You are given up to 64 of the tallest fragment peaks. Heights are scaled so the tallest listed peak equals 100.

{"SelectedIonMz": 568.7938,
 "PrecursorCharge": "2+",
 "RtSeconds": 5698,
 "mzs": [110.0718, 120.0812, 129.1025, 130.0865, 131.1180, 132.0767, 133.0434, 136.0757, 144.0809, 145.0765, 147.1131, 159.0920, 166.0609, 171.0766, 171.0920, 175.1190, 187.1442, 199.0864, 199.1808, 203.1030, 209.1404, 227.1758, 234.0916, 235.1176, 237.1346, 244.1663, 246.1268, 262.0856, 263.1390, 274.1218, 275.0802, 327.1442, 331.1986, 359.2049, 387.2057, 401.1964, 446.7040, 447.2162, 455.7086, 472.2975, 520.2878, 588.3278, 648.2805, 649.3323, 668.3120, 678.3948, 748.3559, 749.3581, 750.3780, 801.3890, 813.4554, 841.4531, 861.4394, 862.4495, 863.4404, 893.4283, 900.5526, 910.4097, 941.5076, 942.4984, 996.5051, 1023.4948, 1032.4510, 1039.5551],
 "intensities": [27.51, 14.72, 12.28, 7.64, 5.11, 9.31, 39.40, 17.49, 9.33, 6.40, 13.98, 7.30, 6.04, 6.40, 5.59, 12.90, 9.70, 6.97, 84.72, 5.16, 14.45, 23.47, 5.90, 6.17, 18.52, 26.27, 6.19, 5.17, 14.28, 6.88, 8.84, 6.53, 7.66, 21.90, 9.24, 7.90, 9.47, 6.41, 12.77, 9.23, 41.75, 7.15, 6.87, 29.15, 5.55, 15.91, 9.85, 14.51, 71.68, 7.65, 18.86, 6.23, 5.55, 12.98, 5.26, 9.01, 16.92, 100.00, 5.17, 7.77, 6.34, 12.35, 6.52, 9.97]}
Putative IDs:
1. LLC[+57.0215]TETRPF - confident, 99%
Elemental formula: C50H81N13O15S; Calculated mass: 1135.5696 Da; Cleavages seen: 6 of 8; From protein: Methylthioribose-1-phosphate isomerase (MRI1, A0A8V0XJU7); Protein's organism: Gallus gallus; Neutral mass: 1135.573 Da; Order not shown by the fragments: T6-R7, P8-F9
Peak annotations:
120.0812 imm(F)
133.0434 imm(C(cam))
199.1808 a_2
227.1758 b_2
234.0916 int. C[+57.0215]T-CO
246.1268 int. LC[+57.0215]-CO
262.0856 int. C[+57.0215]T
263.1390 y_2
274.1218 int. LC[+57.0215]
387.2057 b_3
446.7040 y_7-H2O++
455.7086 y_7++
520.2878 y_4
649.3323 y_5
750.3780 y_6
910.4097 y_7
1023.4948 y_8

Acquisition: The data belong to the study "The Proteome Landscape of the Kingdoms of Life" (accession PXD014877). Digestion was done with trypsin. The fragmentation method was HCD, and the measurements were made on Q Exactive.